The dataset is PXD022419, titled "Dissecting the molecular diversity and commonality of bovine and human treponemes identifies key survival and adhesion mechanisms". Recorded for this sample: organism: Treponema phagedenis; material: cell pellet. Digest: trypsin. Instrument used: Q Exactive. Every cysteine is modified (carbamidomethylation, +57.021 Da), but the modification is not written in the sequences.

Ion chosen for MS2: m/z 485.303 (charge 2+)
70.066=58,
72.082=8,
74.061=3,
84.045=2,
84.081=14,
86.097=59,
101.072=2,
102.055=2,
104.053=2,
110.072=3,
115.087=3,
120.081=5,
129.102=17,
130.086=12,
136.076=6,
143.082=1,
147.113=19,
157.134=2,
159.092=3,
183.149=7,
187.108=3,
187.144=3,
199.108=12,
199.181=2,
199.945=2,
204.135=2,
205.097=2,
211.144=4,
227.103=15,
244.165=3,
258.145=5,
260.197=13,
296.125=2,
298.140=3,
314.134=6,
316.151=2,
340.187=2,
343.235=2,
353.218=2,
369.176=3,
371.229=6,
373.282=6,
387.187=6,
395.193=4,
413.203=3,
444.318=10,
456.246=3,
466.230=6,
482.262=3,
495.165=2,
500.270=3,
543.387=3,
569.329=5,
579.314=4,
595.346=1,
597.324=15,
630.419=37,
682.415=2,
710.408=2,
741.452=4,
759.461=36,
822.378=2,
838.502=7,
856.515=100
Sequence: LPESVAILK - confident, 99%
Modifications: none; Formula: C45H80N10O13; Theoretical neutral mass: 968.5906 Da; Explained intensity: 87%; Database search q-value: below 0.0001; Observed mass: 968.591 Da
Peak labels: 70.066 -> immonium P | 72.082 -> immonium V | 84.045 -> immonium E-H2O | 84.081 -> immonium K-NH3 | 86.097 -> immonium L/I | 102.055 -> immonium E | 129.102 -> y1-H2O | 130.086 -> y1-NH3 | 147.113 -> y1 | 183.149 -> a2 | 187.108 -> internal SV | 199.108 -> internal PE-CO | 211.144 -> b2 | 227.103 -> internal PE | 258.145 -> internal SVA | 260.197 -> y2 | 296.125 -> internal PES-H2O | 298.140 -> internal ESV-H2O | 314.134 -> internal PES | 316.151 -> internal ESV | 340.187 -> b3 | 371.229 -> y7-H2O^2+ | 373.282 -> y3 | 387.187 -> internal ESVA | 413.203 -> internal PESV | 444.318 -> y4 | 543.387 -> y5 | 569.329 -> a6 | 579.314 -> b6-H2O | 597.324 -> b6 | 630.419 -> y6 | 682.415 -> a7 | 710.408 -> b7 | 741.452 -> y7-H2O | 759.461 -> y7 | 838.502 -> y8-H2O | 856.515 -> y8